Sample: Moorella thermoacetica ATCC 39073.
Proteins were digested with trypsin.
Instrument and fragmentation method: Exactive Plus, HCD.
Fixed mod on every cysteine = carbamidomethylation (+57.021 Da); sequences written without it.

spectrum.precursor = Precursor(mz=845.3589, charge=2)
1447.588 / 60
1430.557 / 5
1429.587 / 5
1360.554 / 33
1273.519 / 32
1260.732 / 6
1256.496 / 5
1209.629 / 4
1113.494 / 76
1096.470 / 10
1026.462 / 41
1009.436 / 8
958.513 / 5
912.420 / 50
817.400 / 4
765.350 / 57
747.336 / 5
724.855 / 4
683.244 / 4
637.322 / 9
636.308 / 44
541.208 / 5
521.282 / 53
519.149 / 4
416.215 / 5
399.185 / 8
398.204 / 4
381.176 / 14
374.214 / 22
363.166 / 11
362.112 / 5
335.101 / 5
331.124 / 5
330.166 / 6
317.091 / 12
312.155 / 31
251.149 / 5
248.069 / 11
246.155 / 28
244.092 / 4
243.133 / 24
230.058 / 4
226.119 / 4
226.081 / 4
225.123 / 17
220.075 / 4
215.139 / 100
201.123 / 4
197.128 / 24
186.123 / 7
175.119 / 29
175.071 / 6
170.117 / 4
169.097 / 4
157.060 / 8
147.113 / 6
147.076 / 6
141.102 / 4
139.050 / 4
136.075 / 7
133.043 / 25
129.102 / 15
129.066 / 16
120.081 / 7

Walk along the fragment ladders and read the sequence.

For the precursor at m/z 845.3589 in charge state 2+, the neutral mass is 1688.703 Da.

Stepping through the y ions from the C-terminus, beginning from water plus a proton (19.018):
y1 175.119: +156.101 = R
y2 246.155: +71.036 = A
y3 374.214: +128.059 = Q
y4 521.282: +147.068 = F
y5 636.308: +115.026 = D
y6 765.350: +129.042 = E
y7 912.420: +147.070 = F
y8 1026.462: +114.042 = N
y9 1113.494: +87.032 = S
y10 1273.519: +160.025 = C(+57.02)
y11 1360.554: +87.035 = S
y12 1447.588: +87.034 = S
Step from the final y ion to the whole peptide (MH+): 242.12 = a gap that could be E + L/I, or K + N

From a start of one proton (1.007), the b ions read from the N-terminal end:
b2 243.133: +242.126 = a gap that could be E + L/I, or K + N
b3 330.166: +87.033 = S

Partial sequence: [242.126]SSCSNFEDFQAR.

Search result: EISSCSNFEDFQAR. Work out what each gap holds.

The gap of 242.126 is EI, calculated 242.127.
Total: 1688.710 Da calculated, 1688.703 Da from the precursor.

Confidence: secure, 99%
Ions assigned:
120.081	F immonium
133.043	C(cam) immonium
147.076	internal SS-CO
157.060	internal SS-H2O
175.071	internal SS
175.119	y1
201.123	internal IS
215.139	a2
220.075	internal SC-CO
225.123	b2-H2O
230.058	internal SC-H2O
243.133	b2
246.155	y2
248.069	internal SC
312.155	b3-H2O
317.091	internal SSC-H2O
330.166	b3
335.101	internal SSC
362.112	internal CSN
374.214	y3
399.185	b4-H2O
521.282	y4
636.308	y5
747.336	y6-H2O
765.350	y6
912.420	y7
1009.436	y8-NH3
1026.462	y8
1096.470	y9-NH3
1113.494	y9
1256.496	y10-NH3
1273.519	y10
1360.554	y11
1429.587	y12-H2O
1430.557	y12-NH3
1447.588	y12